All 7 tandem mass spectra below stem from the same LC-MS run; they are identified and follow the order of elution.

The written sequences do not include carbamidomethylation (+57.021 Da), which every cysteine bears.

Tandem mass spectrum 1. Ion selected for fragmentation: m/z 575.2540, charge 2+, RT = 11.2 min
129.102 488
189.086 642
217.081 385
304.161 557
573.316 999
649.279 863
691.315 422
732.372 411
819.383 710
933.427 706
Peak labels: 304.161 y2 | 649.279 y5 | 819.383 y7 | 933.427 y8 | 217.081 b2 | 189.086 a2
Peptide call: SENGLTEDER
P(correct): 90%
Calculated monoisotopic mass: 1148.4946 Da; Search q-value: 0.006; Order not fixed by the main ion series: S1-E2, G4-L5, T6-D8, E9-R10

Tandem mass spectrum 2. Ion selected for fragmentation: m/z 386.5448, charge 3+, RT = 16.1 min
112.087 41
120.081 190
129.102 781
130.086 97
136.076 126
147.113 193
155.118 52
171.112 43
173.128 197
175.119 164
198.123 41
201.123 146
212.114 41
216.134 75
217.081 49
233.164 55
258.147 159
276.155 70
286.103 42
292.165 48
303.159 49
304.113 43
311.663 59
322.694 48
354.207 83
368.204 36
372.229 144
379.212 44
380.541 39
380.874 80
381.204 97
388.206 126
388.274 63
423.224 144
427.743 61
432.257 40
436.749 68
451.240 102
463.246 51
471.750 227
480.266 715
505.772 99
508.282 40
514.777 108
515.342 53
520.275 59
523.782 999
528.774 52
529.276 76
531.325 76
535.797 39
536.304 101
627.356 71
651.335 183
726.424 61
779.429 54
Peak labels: 147.113 y1 | 276.155 y2 | 423.224 y3 | 212.114 y3^2 | 536.304 y4 | 651.335 y5 | 779.429 y6 | 471.750 y7^2 | 535.797 y8^2 | 216.134 b2 | 311.663 b5^2 | 368.204 b6^2 | 129.102 y1-H2O | 130.086 y1-NH3 | 258.147 y2-H2O | 198.123 b2-H2O | 380.541 precursor-H2O^3 | 520.275 internal YKDL | 120.081 Imm-F | 136.076 Imm-Y
Peptide call: SKYKDLFEK
P(correct): 99%
Calculated monoisotopic mass: 1156.6128 Da; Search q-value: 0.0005; Order not fixed by the main ion series: none

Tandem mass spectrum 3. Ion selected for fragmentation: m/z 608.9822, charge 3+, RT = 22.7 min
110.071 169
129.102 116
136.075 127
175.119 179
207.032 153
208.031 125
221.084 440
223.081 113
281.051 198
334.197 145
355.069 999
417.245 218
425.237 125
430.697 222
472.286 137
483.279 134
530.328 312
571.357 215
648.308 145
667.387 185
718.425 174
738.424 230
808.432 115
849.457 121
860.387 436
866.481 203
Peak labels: 175.119 y1 | 417.245 y3 | 530.328 y4 | 667.387 y5 | 334.197 y5^2 | 738.424 y6 | 866.481 y7 | 483.279 y8^2 | 860.387 b8 | 430.697 b8^2 | 648.308 b12^2 | 849.457 y7-NH3 | 110.071 Imm-H
Peptide call: GRPEFSADVQAHLLER
P(correct): 90%
Calculated monoisotopic mass: 1823.9278 Da; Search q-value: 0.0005; Order not fixed by the main ion series: G1-D8, L14-E15

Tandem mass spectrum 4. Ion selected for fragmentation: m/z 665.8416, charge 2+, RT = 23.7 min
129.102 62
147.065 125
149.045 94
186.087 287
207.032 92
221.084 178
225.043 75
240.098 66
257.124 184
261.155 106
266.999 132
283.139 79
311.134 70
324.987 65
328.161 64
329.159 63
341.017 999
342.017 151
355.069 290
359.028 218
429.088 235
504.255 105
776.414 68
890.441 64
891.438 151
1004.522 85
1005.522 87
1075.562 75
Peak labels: 261.155 y2 | 504.255 y4 | 890.441 y8 | 186.087 b2 | 257.124 b3 | 328.161 b4 | 129.102 y1-H2O | 240.098 b3-NH3 | 311.134 b4-NH3
Peptide call: ANAALDSAIGWNK
P(correct): 99%
Calculated monoisotopic mass: 1329.6677 Da; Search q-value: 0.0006; Order not fixed by the main ion series: A1-N2, D6-I9, G10-W11, N12-K13

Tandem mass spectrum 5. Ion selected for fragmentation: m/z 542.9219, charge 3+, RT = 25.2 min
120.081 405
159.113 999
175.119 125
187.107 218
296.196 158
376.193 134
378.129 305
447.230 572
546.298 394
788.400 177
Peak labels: 175.119 y1 | 376.193 y3 | 447.230 y4 | 546.298 y5 | 788.400 y7 | 187.107 b2 | 159.113 a2 | 378.129 internal FDD | 120.081 Imm-F
Peptide call: SVFDDFQNQVASNR
P(correct): 90%
Calculated monoisotopic mass: 1625.7434 Da; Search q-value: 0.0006; Order not fixed by the main ion series: S1-V2, F3-Q7, N8-Q9, S12-N13

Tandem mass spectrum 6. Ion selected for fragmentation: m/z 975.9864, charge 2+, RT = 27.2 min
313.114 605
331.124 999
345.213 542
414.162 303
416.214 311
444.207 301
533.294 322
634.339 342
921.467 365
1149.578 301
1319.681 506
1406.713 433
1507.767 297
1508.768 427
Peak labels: 345.213 y3 | 533.294 y5 | 634.339 y6 | 921.467 y8 | 1149.578 y10 | 1319.681 y12 | 1406.713 y13 | 1507.767 y14 | 331.124 b4 | 444.207 b5 | 313.114 b4-H2O | 416.214 a5 | 1508.768 y14+i
Peptide call: GGDTITSGLEVTWTSTPTK
P(correct): 99%
Calculated monoisotopic mass: 1949.9582 Da; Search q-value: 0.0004; Order not fixed by the main ion series: G1-T4, G8-L9, E10-V11, T12-W13, S15-T16, P17-K19

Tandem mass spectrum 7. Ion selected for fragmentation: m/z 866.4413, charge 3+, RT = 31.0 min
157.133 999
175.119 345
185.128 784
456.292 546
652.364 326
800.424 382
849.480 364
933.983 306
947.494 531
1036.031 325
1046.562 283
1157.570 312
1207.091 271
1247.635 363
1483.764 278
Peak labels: 175.119 y1 | 456.292 y4 | 800.424 y7 | 947.494 y8 | 1046.562 y9 | 1247.635 y11 | 1483.764 y13 | 1207.091 y21^2 | 185.128 b2 | 933.983 y16-NH3^2 | 157.133 a2
Peptide call: ALTDQANTLWHVSNVFTNEPALR
P(correct): 90%
Calculated monoisotopic mass: 2596.3034 Da; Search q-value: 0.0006; Order not fixed by the main ion series: A1-L2, T3-W10, H11-V12, S13-N14, T17-E19, P20-L22

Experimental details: The sample was digested using trypsin. These spectra were measured on Orbitrap Astral.